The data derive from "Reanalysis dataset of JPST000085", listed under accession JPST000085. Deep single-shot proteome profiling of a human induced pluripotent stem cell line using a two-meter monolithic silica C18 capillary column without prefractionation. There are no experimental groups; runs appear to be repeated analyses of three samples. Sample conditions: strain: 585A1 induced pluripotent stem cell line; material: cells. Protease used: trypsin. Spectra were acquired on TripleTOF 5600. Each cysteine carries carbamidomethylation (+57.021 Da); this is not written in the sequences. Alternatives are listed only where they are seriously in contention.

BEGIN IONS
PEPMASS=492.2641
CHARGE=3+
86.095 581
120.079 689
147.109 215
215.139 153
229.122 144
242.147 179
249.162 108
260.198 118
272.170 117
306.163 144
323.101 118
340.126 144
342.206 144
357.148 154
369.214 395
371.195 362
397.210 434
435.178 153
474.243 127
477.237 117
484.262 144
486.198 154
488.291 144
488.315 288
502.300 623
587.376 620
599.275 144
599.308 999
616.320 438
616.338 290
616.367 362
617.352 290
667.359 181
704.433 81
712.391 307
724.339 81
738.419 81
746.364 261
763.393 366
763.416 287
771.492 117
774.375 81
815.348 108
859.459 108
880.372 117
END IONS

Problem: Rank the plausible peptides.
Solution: LQEIDIFNNQLK (confident, 99%)

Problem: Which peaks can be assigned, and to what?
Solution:
imm. L/I	86.095
imm. F	120.079
b(2)	242.147
y(2)	260.198
internal-IDI	342.206
b(3)	371.195
y(4)	502.300
b(5)	599.308
y(5)	616.338
b(6)	712.391
y(6)	763.416
b(7)	859.459

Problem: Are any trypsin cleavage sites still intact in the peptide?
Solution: Zero.

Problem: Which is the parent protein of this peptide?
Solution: Intersectin-1 (ITSN1, Q15811), residues 597 to 608.

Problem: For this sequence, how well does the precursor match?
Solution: By calculation the m/z is 492.2682, which means an error of -8.3 ppm.

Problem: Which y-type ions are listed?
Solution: y2, y4, y5 and y6.